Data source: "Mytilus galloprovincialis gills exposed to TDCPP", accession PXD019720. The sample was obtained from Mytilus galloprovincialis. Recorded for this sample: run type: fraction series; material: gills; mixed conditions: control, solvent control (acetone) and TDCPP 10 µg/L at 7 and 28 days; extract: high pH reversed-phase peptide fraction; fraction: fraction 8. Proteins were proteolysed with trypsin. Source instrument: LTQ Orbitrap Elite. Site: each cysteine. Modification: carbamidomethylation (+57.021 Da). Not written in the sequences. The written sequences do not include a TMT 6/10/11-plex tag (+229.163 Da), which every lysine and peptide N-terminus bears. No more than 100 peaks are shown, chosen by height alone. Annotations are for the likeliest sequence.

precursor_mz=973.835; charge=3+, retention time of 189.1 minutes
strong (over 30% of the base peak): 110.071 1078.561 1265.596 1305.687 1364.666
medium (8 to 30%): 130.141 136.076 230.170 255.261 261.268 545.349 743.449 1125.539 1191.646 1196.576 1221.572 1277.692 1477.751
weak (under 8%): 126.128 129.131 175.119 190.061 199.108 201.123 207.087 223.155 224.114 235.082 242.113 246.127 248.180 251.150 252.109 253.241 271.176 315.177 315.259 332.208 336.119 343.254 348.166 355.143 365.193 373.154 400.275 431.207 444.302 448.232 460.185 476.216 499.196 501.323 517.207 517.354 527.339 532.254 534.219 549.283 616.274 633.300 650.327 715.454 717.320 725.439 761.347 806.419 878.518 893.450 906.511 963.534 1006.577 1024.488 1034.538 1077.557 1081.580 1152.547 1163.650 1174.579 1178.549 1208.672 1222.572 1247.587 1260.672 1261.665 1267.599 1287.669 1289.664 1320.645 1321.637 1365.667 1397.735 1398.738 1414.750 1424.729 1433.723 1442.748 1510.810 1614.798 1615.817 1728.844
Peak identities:
- 110.07: immonium H
- 126.13: reporter ion
- 129.13: reporter ion
- 130.14: reporter ion
- 136.08: immonium Y
- 175.12: y1+
- 199.11: int TP
- 201.12: int VT
- 223.16: int HL-CO
- 224.11: int NH-CO
- 230.17: cleaved tag
- 242.11: int S[-18.0106]AT
- 251.15: int HL
- 252.11: int NH
- 271.18: y2-NH3+
- 315.26: a1+
- 336.12: int YGD
- 343.25: b1+
- 365.19: int LNH
- 373.15: int S[-18.0106]ATM
- 431.21: y3-NH3+
- 444.30: b2+
- 448.23: y3+
- 476.22: int TTCL
- 517.35: a3+
- 527.34: b3-H2O+
- 532.25: y4-NH3+
- 534.22: int PTYGD
- 545.35: b3+
- 549.28: y4+
- 633.30: y12++
- 650.33: y5+
- 715.45: a5+
- 725.44: b5-H2O+
- 743.45: b5+
- 806.42: y7+
- 878.52: a6+
- 893.45: y8+
- 906.51: b6+
- 963.53: b7+
- 1024.49: y9+
- 1078.56: b8+
- 1125.54: y10+
- 1163.65: a9+
- 1191.65: b9+
- 1196.58: y11+
- 1247.59: y12-H2O+
- 1265.60: y12+
- 1277.69: a10+
- 1287.67: b10-H2O+
- 1305.69: b10+
- 1364.67: y13+
- 1365.67: y13+ iso1
- 1414.75: a11+
- 1424.73: b11-H2O+
- 1442.75: b11+
- 1477.75: y14+
- 1614.80: y15+
- 1728.84: y16+
Top hit: LTTPTYGDLNHLVS[-18.0106]ATMSGVTTCLR
Confidence: 90%
Chemical formula: C123[13C]4H208N33[15N]O40S2
Explained intensity: 84%
Backbone bonds with an ion: 21 of 24
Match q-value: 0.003
Order not fixed by the main ion series: P4-T5, G19-V20, C23-L24